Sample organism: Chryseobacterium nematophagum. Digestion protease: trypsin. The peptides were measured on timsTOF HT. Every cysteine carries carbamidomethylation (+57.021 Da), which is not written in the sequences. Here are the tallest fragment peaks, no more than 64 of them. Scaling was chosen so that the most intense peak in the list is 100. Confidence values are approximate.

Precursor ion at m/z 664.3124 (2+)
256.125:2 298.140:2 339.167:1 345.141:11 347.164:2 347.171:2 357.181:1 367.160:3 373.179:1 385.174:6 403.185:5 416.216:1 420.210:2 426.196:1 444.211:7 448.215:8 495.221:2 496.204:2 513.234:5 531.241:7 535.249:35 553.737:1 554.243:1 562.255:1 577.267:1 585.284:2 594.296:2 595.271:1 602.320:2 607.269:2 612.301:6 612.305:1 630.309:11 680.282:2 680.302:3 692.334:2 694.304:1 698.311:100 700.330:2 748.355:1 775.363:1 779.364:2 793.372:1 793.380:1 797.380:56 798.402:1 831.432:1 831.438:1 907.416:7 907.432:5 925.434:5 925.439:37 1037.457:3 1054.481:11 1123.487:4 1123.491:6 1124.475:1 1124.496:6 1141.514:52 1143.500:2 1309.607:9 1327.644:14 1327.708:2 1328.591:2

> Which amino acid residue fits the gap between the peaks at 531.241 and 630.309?
The peaks are 99.068 apart, matching valine (V) with residue mass 99.068.

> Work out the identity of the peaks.
347.164 y3, 448.215 y4, 535.249 y5, 698.311 y6, 797.380 y7, 925.439 y8, 1054.481 y9, 1141.514 y10, 403.185 b4, 531.241 b5, 630.309 b6, 793.372 b7, 680.302 y6-18, 779.364 y7-18, 907.432 y8-18, 1037.457 y9-17, 1124.496 y10-17, 562.255 y10-18(2+), 385.174 b4-18, 513.234 b5-18, 612.301 b6-18, 775.363 b7-18, 345.141 SEQ internal, 444.211 VSEQ internal

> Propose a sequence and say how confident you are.
SVSEQVYSTGDR
Reliability: confident, 99%
Alternative assignments: none

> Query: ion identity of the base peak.
m/z 698.311 is due to y6, that is, the last 6 residues (YSTGDR), charge 1+.

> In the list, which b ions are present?
b4, b5, b6 and b7.